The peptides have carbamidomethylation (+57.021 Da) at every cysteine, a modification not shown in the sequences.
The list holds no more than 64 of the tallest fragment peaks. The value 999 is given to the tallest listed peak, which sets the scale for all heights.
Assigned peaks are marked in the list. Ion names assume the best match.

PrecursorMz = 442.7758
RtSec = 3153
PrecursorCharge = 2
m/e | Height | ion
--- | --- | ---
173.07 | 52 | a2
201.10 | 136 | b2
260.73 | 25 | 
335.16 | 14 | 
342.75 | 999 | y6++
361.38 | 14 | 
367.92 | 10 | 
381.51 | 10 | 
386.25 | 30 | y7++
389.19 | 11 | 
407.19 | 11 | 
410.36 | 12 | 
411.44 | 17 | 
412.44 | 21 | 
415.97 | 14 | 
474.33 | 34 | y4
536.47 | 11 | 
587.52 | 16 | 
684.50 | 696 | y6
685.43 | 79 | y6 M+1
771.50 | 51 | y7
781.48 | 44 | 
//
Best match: ISPILVDK
Confidence in the match: very high
Modified residues: none | Chemical formula: C41H73N9O12 | Calculated mass: 883.5379 Da | Cleavages seen: 3 of 7 | Taxon: Mesomycoplasma hyopneumoniae

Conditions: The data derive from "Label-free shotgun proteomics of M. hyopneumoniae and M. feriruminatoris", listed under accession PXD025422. The study covers Mesomycoplasma hyopneumoniae 232 and Mycoplasma feriruminatoris. Experimental condition: strain: 232; material: cells; medium: Hayflick medium without glucose with 0.5% sodium pyruvate; time: 48 h growth. Protein cleavage by trypsin. The spectra come from LTQ Orbitrap Velos, and fragmentation was by CID. Fragments were measured at unit resolution, so match them within 0.5 m/z.